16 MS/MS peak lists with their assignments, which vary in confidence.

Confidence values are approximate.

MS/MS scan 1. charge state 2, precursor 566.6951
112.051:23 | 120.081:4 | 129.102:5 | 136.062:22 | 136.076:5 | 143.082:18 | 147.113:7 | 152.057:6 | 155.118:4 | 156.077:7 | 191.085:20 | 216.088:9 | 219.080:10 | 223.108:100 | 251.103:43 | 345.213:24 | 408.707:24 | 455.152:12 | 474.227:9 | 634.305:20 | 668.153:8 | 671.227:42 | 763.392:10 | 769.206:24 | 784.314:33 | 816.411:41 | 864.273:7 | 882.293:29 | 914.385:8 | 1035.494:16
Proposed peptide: SYLTDDS[+79.9663]DH
Est. probability: 98%
Fragment ions: 136.076: immonium Y | 156.077: y1 | 223.108: a2 | 251.103: b2 | 455.152: y4-H3PO4 | 668.153: y5 | 671.227: y6-H3PO4 | 769.206: y6 | 784.314: y7-H3PO4 | 864.273: y7-H2O | 882.293: y7

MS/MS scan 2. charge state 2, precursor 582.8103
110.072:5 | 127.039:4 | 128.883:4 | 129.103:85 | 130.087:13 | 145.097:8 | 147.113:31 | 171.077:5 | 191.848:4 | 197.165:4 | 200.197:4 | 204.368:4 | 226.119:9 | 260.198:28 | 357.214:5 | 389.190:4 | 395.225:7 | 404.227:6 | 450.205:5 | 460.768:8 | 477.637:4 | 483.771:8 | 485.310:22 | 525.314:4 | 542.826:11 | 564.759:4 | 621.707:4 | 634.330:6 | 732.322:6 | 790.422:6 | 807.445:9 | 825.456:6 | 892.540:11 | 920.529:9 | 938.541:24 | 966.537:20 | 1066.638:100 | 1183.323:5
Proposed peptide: KLDRS[+79.9663]PQLK
Est. probability: 99%
Fragment ions: 129.103: y1-H2O | 130.087: y1-NH3 | 147.113: y1 | 260.198: y2 | 357.214: b3 | 389.190: b6²⁺ | 404.227: b7-H3PO4²⁺ | 460.768: b8-H3PO4²⁺ | 485.310: y4 | 807.445: b7-H3PO4 | 825.456: y7-H3PO4 | 920.529: b8-H3PO4 | 938.541: y8-H3PO4

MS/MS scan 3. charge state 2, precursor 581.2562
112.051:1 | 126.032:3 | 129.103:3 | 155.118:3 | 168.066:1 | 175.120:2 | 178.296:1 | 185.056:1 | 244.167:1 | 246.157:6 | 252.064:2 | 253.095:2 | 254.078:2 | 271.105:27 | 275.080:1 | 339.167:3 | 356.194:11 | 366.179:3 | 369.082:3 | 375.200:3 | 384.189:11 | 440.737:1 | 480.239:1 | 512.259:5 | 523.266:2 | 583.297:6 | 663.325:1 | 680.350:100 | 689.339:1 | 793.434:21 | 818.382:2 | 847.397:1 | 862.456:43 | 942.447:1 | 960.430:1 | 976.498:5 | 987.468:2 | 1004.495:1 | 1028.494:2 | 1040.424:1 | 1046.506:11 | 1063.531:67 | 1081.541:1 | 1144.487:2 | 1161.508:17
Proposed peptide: SNS[+79.9663]LPAHEAR
Est. probability: 95%
Fragment ions: 175.120: y1 | 185.056: b2-NH3 | 246.157: y2 | 271.105: b3-H3PO4 | 369.082: b3 | 375.200: y3 | 384.189: b4-H3PO4 | 512.259: y4 | 583.297: y5 | 663.325: y6-NH3 | 680.350: y6 | 689.339: b7-H3PO4 | 793.434: y7 | 818.382: b8-H3PO4 | 862.456: y8-H3PO4 | 960.430: y8 | 976.498: y9-H3PO4 | 1161.508: precursor

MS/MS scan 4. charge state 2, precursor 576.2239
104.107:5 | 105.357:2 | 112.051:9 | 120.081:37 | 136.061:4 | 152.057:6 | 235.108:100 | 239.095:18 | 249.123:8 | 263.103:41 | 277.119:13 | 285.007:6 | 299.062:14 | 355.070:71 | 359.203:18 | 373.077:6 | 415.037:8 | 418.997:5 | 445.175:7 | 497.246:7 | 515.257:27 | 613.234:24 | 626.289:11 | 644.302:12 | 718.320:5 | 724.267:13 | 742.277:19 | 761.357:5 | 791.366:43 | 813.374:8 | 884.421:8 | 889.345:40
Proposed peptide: DFFESS[+79.9663]PSR
Est. probability: 80%
Could also be: DFFES[+79.9663]SPSR (prob. 20%)
Too few site-determining ions to place the modification firmly.
Fragment ions, assuming the first: 120.081: immonium F | 235.108: a2 | 249.123: int FE-CO | 263.103: b2 | 277.119: int FE | 359.203: y3 | 445.175: y7²⁺ | 515.257: y5-H3PO4 | 613.234: y5 | 644.302: y6-H3PO4 | 724.267: y6-H2O | 742.277: y6 | 791.366: y7-H3PO4 | 889.345: y7

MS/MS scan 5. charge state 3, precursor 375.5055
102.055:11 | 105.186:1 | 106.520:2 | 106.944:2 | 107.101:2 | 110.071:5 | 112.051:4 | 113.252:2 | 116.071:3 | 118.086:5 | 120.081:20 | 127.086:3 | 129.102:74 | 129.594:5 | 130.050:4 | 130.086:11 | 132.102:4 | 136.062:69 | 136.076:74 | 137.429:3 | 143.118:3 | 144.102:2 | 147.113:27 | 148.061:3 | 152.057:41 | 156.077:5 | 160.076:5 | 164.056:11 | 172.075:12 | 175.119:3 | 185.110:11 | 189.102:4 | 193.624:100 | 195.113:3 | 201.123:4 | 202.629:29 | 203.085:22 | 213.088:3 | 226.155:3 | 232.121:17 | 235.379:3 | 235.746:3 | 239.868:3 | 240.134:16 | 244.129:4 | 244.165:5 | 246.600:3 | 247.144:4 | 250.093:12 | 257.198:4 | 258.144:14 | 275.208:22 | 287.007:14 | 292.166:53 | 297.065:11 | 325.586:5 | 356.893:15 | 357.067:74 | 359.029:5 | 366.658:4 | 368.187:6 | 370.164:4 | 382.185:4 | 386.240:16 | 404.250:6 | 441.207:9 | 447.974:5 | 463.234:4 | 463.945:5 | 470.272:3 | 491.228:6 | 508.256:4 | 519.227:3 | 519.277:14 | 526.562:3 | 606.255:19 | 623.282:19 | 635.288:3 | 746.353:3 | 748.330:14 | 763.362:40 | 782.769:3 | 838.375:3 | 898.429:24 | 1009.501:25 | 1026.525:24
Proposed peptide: KYS[+79.9663]FDEKK
Est. probability: 99%
Fragment ions: 102.055: immonium E | 120.081: immonium F | 129.102: y1-H2O | 129.594: y2-NH3²⁺ | 130.086: y1-NH3 | 136.076: immonium Y | 147.113: y1 | 193.624: y3-H2O²⁺ | 202.629: y3²⁺ | 257.198: y2-H2O | 275.208: y2 | 292.166: b2 | 368.187: y6-H3PO4²⁺ | 386.240: y3-H2O | 404.250: y3 | 508.256: b4-H3PO4 | 519.277: y4 | 623.282: b5-H3PO4 | 898.429: y7-H3PO4

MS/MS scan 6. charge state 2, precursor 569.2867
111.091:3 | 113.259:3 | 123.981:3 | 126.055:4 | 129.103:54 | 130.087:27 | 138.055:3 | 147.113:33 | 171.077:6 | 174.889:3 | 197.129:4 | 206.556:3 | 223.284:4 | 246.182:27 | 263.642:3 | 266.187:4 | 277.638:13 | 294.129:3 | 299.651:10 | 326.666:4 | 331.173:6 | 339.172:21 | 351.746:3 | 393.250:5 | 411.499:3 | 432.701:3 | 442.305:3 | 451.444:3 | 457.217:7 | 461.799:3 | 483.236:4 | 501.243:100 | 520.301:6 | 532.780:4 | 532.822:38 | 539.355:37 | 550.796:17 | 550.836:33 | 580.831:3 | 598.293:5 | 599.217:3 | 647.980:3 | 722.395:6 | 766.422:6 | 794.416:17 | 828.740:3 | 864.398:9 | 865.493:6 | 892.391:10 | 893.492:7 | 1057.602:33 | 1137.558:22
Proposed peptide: SSRTS[+79.9663]PPVVK
Est. probability: 90%
Could also be: SSRT[+79.9663]SPPVVK (prob. 5%)
Too few site-determining ions to place the modification firmly.
Fragment ions, assuming the first: 129.103: y1-H2O | 130.087: y1-NH3 | 147.113: y1 | 197.129: int PV | 246.182: y2 | 299.651: b6-H3PO4²⁺ | 331.173: b3 | 393.250: int PPVV | 442.305: y4 | 501.243: b5-H3PO4 | 520.301: precursor-H3PO4²⁺ | 539.355: y5 | 598.293: b6-H3PO4 | 599.217: b5 | 794.416: b8-H3PO4 | 864.398: a8 | 892.391: b8 | 893.492: b9-H3PO4

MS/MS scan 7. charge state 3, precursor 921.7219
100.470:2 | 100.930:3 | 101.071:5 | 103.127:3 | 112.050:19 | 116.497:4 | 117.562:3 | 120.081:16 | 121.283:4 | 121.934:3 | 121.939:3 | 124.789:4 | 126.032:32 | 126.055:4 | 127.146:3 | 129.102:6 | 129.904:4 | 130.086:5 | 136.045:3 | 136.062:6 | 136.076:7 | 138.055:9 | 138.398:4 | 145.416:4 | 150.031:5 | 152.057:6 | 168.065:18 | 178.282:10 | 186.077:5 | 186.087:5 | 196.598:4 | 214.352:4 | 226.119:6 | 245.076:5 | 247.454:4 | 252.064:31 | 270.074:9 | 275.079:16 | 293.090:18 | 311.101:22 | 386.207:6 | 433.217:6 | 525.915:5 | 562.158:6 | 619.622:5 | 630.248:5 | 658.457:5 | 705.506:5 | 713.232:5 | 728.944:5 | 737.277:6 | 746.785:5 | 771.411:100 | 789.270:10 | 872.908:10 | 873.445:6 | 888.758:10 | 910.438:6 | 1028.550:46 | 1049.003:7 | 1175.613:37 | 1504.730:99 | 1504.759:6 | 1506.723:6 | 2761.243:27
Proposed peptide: QGS[+79.9663]RNS[+79.9663]NPEDNTQFGSLPLQNSGR
Est. probability: 35%
Could also be: QGSRNS[+79.9663]NPEDNT[+79.9663]QFGSLPLQNSGR (prob. 15%); QGS[+79.9663]RNSNPEDNT[+79.9663]QFGSLPLQNSGR (prob. 10%)
Too few site-determining ions to place the modification firmly.
Fragment ions, assuming the first: 101.071: a1 | 120.081: immonium F | 186.087: b2 | 386.207: y7²⁺ | 433.217: y4 | 771.411: y7 | 872.908: y16-H2O²⁺ | 1028.550: y10 | 1175.613: y11

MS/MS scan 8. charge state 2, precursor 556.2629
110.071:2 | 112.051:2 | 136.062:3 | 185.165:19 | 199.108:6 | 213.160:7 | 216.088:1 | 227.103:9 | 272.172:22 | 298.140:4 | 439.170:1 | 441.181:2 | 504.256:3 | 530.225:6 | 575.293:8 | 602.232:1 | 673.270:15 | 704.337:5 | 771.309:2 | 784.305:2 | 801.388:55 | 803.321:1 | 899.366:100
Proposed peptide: VLPEAYS[+79.9663]PR
Est. probability: 99%
Fragment ions: 185.165: a2 | 199.108: int PE-CO | 213.160: b2 | 227.103: int PE | 272.172: y2 | 298.140: int PEA | 439.170: y3 | 441.181: y7-H2O²⁺ | 504.256: y4-H3PO4 | 575.293: y5-H3PO4 | 602.232: y4 | 673.270: y5 | 704.337: y6-H3PO4 | 784.305: y6-H2O | 801.388: y7-H3PO4 | 899.366: y7

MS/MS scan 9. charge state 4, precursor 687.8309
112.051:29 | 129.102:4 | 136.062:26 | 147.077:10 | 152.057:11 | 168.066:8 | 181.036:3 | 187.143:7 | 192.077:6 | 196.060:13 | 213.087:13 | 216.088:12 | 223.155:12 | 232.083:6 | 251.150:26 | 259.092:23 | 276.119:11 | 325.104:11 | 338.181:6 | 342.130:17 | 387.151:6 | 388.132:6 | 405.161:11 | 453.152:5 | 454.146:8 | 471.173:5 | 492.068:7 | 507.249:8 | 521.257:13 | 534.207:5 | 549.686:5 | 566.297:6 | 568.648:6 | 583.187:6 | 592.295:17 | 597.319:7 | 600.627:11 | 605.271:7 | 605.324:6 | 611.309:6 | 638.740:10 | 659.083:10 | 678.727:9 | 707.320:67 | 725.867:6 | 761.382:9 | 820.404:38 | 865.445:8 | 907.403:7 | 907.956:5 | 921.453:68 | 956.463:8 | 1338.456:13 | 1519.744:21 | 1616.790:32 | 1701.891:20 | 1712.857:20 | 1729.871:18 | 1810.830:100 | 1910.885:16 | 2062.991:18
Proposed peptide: ISHVSVIHKS[+79.9663]PANS[+79.9663]PLTIDAGSETK
Est. probability: 60%
Could also be: ISHVS[+79.9663]VIHKSPANS[+79.9663]PLTIDAGSETK (prob. 20%); ISHVS[+79.9663]VIHKS[+79.9663]PANSPLTIDAGSETK (prob. 5%)
Too few site-determining ions to place the modification firmly.
Fragment ions, assuming the first: 129.102: y1-H2O | 223.155: int IH-CO | 251.150: int IH | 338.181: b3 | 521.257: y5 | 566.297: y11²⁺ | 592.295: y6 | 707.320: y7 | 725.867: b13²⁺ | 820.404: y8 | 865.445: b16-H3PO4²⁺ | 921.453: y9 | 1519.744: b14-H3PO4 | 1616.790: b15-H3PO4 | 1729.871: b16-H3PO4 | 1810.830: b16-NH3 | 1910.885: b17-H2O

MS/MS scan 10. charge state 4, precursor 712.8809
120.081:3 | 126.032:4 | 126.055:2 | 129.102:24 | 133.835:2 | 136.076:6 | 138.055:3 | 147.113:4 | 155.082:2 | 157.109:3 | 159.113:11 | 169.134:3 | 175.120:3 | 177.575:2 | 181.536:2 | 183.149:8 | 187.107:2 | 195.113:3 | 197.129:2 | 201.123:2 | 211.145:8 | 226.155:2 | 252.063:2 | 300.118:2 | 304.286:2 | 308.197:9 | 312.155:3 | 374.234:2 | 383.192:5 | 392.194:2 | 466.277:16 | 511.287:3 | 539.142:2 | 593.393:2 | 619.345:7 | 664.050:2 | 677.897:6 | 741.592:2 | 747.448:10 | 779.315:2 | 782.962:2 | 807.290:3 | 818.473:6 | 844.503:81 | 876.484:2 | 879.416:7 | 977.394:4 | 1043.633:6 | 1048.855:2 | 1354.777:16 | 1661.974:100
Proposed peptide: KS[+79.9663]PDPDSLGPLPPLPVDAKPPALPPPR
Est. probability: 70%
Could also be: KSPDPDS[+79.9663]LGPLPPLPVDAKPPALPPPR (prob. 20%)
Too few site-determining ions to place the modification firmly.
Fragment ions, assuming the first: 155.082: int GP | 157.109: y1-H2O | 169.134: int PV-CO | 175.120: y1 | 183.149: int PL-CO | 195.113: int PP | 197.129: int PV | 201.123: int SL | 211.145: int PL | 226.155: int KP | 300.118: int PDS | 308.197: int PLP | 312.155: int PVD | 374.234: y7²⁺ | 383.192: int PVDA | 466.277: y4 | 511.287: int PVDAK | 619.345: int PPLPVD | 677.897: y13²⁺ | 747.448: y7 | 782.962: y15²⁺ | 807.290: b7 | 844.503: y8 | 879.416: b9-H3PO4 | 977.394: b9 | 1043.633: y10 | 1354.777: y13 | 1661.974: y16

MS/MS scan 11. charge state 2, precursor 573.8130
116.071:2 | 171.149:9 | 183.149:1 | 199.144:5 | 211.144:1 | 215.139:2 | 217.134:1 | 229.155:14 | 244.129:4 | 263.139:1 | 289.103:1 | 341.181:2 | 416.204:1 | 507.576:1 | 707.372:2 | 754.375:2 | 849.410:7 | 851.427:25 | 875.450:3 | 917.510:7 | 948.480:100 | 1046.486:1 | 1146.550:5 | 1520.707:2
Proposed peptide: VVPGAMTASSVK
Est. probability: 60%
Fragment ions: 171.149: a2 | 199.144: b2 | 229.155: y2-NH3 | 851.427: y9 | 948.480: y10

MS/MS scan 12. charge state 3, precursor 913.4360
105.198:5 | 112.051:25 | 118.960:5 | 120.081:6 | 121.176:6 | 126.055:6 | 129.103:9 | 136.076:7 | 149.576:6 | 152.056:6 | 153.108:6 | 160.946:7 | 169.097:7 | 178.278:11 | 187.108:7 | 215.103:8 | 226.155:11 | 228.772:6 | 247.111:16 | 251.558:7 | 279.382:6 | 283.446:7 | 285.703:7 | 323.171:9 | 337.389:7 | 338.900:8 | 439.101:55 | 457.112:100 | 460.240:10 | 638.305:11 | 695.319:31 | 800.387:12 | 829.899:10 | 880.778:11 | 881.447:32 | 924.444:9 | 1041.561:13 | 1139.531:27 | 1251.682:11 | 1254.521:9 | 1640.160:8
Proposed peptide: KPDS[+79.9663]PVDKVIDDPLGASALLS[+79.9663]PESK
Est. probability: 55%
Fragment ions: 129.103: y1-H2O | 226.155: b2 | 323.171: b3-H2O | 460.240: y4 | 695.319: b12²⁺ | 800.387: b14²⁺ | 880.778: precursor-H3PO4³⁺ | 924.444: y8 | 1041.561: y11-H3PO4 | 1139.531: y11

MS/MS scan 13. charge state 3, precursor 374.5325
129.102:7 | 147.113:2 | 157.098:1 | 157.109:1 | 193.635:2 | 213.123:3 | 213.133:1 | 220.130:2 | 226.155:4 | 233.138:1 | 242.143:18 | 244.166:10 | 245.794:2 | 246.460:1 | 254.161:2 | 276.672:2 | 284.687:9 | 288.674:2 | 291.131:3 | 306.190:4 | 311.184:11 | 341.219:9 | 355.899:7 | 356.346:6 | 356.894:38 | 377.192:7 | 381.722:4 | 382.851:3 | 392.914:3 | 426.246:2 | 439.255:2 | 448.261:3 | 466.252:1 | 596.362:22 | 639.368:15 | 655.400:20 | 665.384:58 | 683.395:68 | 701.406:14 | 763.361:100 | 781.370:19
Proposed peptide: RRTS[+79.9663]LSPPK
Est. probability: 70%
Could also be: RRT[+79.9663]SLSPPK (prob. 25%)
Too few site-determining ions to place the modification firmly.
Fragment ions, assuming the first: 129.102: y1-H2O | 147.113: y1 | 157.109: b2²⁺ | 226.155: y2-H2O | 242.143: b4-H3PO4²⁺ | 244.166: y2 | 291.131: b4²⁺ | 341.219: y3 | 439.255: b8-H3PO4²⁺ | 596.362: b5-H3PO4 | 683.395: b6-H3PO4 | 763.361: b6-H2O | 781.370: b6

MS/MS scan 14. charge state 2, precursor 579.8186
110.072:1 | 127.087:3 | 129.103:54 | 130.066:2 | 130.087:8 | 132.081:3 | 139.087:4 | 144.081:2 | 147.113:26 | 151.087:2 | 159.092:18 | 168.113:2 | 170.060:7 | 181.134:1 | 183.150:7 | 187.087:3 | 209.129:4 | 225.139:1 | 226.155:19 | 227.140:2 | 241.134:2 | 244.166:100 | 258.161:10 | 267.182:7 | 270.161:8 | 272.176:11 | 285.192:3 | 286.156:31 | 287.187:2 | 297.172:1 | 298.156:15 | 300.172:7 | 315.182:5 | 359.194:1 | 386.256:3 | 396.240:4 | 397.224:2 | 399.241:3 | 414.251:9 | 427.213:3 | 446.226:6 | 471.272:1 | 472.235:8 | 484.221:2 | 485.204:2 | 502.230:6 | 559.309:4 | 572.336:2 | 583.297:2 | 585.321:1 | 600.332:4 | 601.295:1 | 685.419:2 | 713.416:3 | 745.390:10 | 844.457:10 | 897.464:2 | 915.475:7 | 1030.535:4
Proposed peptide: KWVWISDPK
Est. probability: 99%
Fragment ions: 129.103: y1-H2O | 130.087: y1-NH3 | 147.113: y1 | 159.092: immonium W | 226.155: y2-H2O | 227.140: y2-NH3 | 244.166: y2 | 258.161: int WV-CO | 272.176: int WI-CO | 286.156: int WV | 287.187: a2 | 297.172: b2-H2O | 298.156: b2-NH3 | 300.172: int WI | 315.182: b2 | 359.194: y3 | 386.256: a3 | 396.240: b3-H2O | 397.224: b3-NH3 | 399.241: int VWI | 414.251: b3 | 446.226: y4 | 472.235: int WVW | 502.230: int WISD | 559.309: y5 | 572.336: a4 | 585.321: int WVWI | 600.332: b4 | 685.419: a5 | 713.416: b5 | 745.390: y6 | 844.457: y7 | 897.464: b7-H2O | 915.475: b7 | 1030.535: y8

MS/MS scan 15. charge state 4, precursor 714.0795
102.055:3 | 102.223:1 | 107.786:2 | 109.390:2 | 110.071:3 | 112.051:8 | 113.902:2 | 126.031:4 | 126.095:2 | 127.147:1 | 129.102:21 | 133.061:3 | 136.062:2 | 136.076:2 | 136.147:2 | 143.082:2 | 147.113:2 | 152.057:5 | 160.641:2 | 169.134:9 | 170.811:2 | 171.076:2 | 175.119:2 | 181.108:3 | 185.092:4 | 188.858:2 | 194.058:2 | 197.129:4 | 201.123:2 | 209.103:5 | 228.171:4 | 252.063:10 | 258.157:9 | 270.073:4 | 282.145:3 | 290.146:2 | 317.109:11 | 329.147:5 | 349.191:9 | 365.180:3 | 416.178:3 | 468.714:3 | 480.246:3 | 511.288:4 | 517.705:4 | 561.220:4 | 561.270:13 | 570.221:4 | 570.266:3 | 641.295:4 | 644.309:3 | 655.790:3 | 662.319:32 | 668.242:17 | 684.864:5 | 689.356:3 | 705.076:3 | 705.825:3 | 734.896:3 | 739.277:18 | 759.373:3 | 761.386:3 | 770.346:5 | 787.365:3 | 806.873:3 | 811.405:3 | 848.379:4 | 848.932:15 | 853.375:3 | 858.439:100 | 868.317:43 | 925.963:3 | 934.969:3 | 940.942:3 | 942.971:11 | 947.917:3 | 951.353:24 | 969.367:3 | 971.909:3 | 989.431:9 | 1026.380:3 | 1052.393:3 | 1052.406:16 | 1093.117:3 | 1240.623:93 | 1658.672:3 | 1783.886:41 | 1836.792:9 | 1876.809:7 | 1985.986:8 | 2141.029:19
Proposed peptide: RTS[+79.9663]QDAETTSNDVKPPSTPVTPDMAK
Est. probability: 95%
Fragment ions: 102.055: immonium E | 129.102: y1-H2O | 147.113: y1 | 169.134: int PV-CO | 185.092: int PS | 197.129: int PV | 201.123: y2-NH3 | 228.171: int VK | 258.157: b2 | 282.145: int PPS | 317.109: int SND | 329.147: int NDV | 349.191: y3 | 416.178: int SNDV | 480.246: y9²⁺ | 561.270: y5 | 570.221: b10-H2O²⁺ | 570.266: b5-H3PO4 | 641.295: b6-H3PO4 | 644.309: y6-H2O | 662.319: y6 | 668.242: b5 | 684.864: y13²⁺ | 739.277: b6 | 761.386: y7 | 770.346: b7-H3PO4 | 848.932: y16²⁺ | 858.439: y8 | 868.317: b7 | 942.971: y18²⁺ | 947.917: b17²⁺ | 951.353: b8-H2O | 969.367: b8 | 989.431: b18-H2O²⁺ | 1052.406: b9-H2O | 1240.623: y12 | 1783.886: y17 | 1876.809: b17-H2O | 1985.986: y19

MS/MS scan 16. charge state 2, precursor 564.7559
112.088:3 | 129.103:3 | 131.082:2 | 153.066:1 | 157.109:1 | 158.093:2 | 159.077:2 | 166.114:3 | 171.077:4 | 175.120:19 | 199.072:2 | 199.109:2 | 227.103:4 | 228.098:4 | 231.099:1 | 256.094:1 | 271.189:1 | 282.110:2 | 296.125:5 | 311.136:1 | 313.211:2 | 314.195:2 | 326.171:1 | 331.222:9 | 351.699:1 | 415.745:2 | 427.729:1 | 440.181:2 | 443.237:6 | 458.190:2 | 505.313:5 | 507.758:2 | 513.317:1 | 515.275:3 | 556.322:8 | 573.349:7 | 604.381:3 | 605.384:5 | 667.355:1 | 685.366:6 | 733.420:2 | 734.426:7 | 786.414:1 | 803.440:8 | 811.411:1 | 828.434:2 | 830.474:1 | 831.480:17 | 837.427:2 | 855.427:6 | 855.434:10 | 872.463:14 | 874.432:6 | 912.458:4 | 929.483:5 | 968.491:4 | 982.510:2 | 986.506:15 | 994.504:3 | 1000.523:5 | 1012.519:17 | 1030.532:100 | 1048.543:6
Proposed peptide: TGS[+79.9663]TEIERR
Est. probability: 99%
Fragment ions: 112.088: immonium R-NH3 | 131.082: a2 | 157.109: y1-H2O | 158.093: y1-NH3 | 159.077: b2 | 175.120: y1 | 228.098: b3-H3PO4 | 313.211: y2-H2O | 314.195: y2-NH3 | 331.222: y2 | 351.699: y5²⁺ | 443.237: y3-NH3 | 458.190: b5-H3PO4 | 556.322: y4-NH3 | 573.349: y4 | 685.366: y5-NH3 | 786.414: y6-NH3 | 803.440: y6 | 872.463: y7-H3PO4 | 929.483: y8-H3PO4

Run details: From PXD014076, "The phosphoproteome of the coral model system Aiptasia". Sample: Exaiptasia diaphana. The digesting enzyme was trypsin. Charge deconvolution was applied to those fragments whose charge was readable.